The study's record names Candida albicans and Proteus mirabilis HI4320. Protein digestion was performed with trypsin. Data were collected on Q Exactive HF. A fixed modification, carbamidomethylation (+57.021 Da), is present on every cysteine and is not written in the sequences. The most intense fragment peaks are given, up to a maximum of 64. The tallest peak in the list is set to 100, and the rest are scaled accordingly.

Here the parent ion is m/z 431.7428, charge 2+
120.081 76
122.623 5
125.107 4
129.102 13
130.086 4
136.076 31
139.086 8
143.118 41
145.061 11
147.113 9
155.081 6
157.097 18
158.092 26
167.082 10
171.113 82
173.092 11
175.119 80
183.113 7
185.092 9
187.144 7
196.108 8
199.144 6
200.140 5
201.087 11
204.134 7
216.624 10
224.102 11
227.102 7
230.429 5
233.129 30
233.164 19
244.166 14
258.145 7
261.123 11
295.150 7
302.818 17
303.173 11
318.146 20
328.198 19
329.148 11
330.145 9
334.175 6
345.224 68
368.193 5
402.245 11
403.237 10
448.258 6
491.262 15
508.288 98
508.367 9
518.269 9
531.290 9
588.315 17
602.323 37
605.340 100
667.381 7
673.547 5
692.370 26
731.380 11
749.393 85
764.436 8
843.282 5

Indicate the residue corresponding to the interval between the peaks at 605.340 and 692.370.
Spacing 87.030 -> serine (S), residue mass 87.032.

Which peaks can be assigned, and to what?
136.076 immonium Y, 143.118 a2, 145.061 int(GS), 157.097 int(SP-CO), 158.092 y1-NH3, 167.082 int(SP-H2O), 171.113 b2, 175.119 y1, 185.092 int(SP), 233.129 int(PY-CO), 258.145 b3, 261.123 int(PY), 303.173 y5++, 318.146 int(PYG), 328.198 y3-NH3, 334.175 int(YGI), 345.224 y3, 491.262 y4-NH3, 508.288 y4, 588.315 y5-NH3, 605.340 y5, 692.370 y6, 731.380 y7-H2O, 749.393 y7

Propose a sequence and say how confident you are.
LGSPYGIR (prob. 0.99)

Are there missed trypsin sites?
Zero.

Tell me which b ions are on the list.
b2 and b3.

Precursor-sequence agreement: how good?
That is an error of +0.2 ppm, since the calculated m/z is 431.7427.

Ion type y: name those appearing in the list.
y1, y3, y4, y5, y6 and y7.